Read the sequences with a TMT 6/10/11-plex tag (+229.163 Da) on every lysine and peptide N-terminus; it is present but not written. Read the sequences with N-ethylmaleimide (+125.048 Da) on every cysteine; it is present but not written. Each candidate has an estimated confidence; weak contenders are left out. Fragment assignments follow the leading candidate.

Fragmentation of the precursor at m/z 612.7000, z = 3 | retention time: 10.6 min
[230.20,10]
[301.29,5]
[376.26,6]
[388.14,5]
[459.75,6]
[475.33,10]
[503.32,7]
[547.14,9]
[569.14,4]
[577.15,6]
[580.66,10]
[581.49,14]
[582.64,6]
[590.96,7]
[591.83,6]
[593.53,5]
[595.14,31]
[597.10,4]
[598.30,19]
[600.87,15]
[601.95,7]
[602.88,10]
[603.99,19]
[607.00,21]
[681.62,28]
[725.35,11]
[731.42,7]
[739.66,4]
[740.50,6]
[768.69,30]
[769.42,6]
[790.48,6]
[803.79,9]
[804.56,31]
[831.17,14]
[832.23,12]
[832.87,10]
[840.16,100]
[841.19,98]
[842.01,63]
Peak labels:
- 376.26: y1
- 790.48: y3
- 503.32: y5++
- 547.14: y6++
- 681.62: y9++
- 725.35: y10++
- 768.69: y11++
- 301.29: b1
- 388.14: b2
- 475.33: b3
- 607.00: prec-H2O+++
Suggested sequence: ASSPATSSQGKK
How sure: 99%
Formula: C70[13C]12H141N18[15N]3O25 | Monoisotopic mass: 1835.0721 Da | Error: +3.3 ppm | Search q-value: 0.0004 | From protein: Ribosome-binding protein 1 (Rrbp1, Q99PL5) | Position in protein: 189-200 | Species: Mus musculus | Measured neutral mass: 1835.078 Da

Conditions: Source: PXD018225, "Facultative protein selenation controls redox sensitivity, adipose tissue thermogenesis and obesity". Biological source: Mus musculus. Proteins were subjected to digestion with trypsin. The measurements used LTQ Orbitrap Velos as the mass spectrometer and CID for fragmentation. MS2 resolution: low (0.5 m/z tolerance).